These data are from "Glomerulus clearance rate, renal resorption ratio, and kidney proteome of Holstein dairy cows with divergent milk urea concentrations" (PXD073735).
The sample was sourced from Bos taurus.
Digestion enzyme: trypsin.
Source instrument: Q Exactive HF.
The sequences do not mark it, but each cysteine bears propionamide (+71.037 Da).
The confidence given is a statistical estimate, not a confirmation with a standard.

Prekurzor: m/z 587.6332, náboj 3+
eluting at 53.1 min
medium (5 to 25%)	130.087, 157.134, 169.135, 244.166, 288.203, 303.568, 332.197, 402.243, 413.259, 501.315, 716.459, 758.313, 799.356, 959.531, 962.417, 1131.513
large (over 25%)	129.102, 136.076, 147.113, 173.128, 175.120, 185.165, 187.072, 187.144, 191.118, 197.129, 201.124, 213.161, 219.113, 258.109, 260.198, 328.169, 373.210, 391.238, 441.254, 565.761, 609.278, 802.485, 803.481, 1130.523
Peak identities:
m/z 147.11: y1 +K
m/z 373.21: y3 +PE
m/z 799.36: y7
m/z 962.42: y8 +Y
m/z 1130.52: y10 +PA
m/z 565.76: y10²⁺
m/z 609.28: y11²⁺ +S
m/z 219.11: b2 +AF
m/z 332.20: b3 +I
m/z 129.10: y1-H2O
m/z 130.09: y1-NH3
m/z 413.26: b4-H2O
m/z 191.12: a2
m/z 136.08: immonium Y
Best candidate: AFIVLSPAYSSHDPEK
Chance of being right: 0.99
Elemental formula: C81H121N19O25
Precursor mass error: -0.2 ppm
Matched intensity: 35%
Backbone bonds with an ion: 8 of 15
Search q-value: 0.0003
Protein match: medium-chain acyl-CoA ligase (ACSM5, E1BHV3)
Neutral mass: 1759.878 Da
Stretches of unproven order: A1-F2, V4-L5, P7-A8, S10-D13, P14-E15